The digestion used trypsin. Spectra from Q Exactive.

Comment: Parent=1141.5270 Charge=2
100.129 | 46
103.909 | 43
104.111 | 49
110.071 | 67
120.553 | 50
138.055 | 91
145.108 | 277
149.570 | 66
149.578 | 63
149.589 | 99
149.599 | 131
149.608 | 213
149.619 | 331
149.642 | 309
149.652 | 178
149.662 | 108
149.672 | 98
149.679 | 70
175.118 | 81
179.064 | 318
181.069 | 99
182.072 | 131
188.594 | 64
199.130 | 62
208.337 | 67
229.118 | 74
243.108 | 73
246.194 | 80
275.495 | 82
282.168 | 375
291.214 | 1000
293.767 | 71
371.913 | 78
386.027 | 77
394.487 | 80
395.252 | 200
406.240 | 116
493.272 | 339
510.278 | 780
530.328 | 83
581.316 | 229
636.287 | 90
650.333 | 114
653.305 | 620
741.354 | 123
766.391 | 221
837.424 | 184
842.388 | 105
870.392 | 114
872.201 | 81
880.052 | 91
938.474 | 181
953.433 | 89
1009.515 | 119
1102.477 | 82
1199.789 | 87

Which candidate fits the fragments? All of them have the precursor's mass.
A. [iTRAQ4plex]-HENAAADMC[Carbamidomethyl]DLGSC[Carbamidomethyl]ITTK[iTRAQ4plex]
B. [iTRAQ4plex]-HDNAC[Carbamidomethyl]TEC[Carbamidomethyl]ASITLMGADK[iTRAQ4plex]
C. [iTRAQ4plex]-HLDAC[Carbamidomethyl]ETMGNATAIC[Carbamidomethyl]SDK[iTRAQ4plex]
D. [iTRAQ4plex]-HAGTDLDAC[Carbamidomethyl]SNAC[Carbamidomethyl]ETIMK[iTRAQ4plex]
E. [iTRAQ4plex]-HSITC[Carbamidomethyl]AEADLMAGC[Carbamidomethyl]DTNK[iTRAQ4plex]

C, which is [iTRAQ4plex]-HLDAC[Carbamidomethyl]ETMGNATAIC[Carbamidomethyl]SDK[iTRAQ4plex].

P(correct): 99%
Peak annotations: H immonium = 110.071, intact tag = 145.108, internal LD = 229.118, internal GNA = 243.108, b1 = 282.168, y1 = 291.214, b2 = 395.252, y2 = 406.240, y3 = 493.272, b3 = 510.278, b4 = 581.316, y4 = 653.305, b5 = 741.354, y5 = 766.391, y6 = 837.424, b6 = 870.392, y7 = 938.474, b7-18 = 953.433, y8 = 1009.515, b8 = 1102.477